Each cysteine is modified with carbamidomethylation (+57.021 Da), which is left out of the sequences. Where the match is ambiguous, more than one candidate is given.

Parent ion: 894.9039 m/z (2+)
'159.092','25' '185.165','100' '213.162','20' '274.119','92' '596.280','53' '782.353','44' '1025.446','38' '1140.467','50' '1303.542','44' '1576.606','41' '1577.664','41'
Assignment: VISWYDNEWGYSNR, probability 0.90
Precursor mass error: +1.6 ppm
Backbone bonds with an ion: 6 of 13
Observed mass: 1787.793 Da
Matched peaks:
159.092  imm W
185.165  a2
213.162  b2
274.119  int. SW
596.280  y5
782.353  y6
1025.446  y8
1140.467  y9
1303.542  y10

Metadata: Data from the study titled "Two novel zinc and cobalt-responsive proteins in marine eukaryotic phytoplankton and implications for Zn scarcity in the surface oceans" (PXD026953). The sample: organism: Thalassiosira pseudonana; strain: CCMP1335; material: whole cells; treatment: zinc added (no cobalt); time: log phase; medium: EDTA-buffered trace metal seawater medium. Digestion of the proteins employed trypsin. Mass spectrometer: Q Exactive.